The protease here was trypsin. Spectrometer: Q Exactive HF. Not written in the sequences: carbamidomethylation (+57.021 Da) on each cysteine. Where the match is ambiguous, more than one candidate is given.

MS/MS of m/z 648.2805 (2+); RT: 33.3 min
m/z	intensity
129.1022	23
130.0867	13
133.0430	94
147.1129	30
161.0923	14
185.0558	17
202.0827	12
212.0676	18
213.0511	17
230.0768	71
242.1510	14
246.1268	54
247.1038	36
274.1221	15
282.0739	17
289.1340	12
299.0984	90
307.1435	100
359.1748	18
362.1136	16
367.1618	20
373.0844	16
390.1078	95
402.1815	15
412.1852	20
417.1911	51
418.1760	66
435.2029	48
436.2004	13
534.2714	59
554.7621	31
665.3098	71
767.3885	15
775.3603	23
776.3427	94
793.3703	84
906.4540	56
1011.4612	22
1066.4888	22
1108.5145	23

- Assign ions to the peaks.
  y1-H2O at 129.1022 | y1-NH3 at 130.0867 | immonium C(cam) at 133.0430 | y1 at 147.1129 | a2 at 202.0827 | b2-H2O at 212.0676 | b2-NH3 at 213.0511 | b2 at 230.0768 | internal IQ at 242.1510 | internal CI-CO at 246.1268 | internal CI at 274.1221 | y2-H2O at 289.1340 | y2 at 307.1435 | internal QMV at 359.1748 | a3 at 362.1136 | b3-NH3 at 373.0844 | b3 at 390.1078 | internal CIQ at 402.1815 | y3-H2O at 417.1911 | y3-NH3 at 418.1760 | y3 at 435.2029 | y4 at 534.2714 | y5 at 665.3098 | y6-NH3 at 776.3427 | y6 at 793.3703 | y7 at 906.4540 | y8 at 1066.4888

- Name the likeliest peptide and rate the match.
  DNCIQMVQCK
How sure: very strong, 99%

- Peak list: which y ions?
  y1, y2, y3, y4, y5, y6, y7 and y8.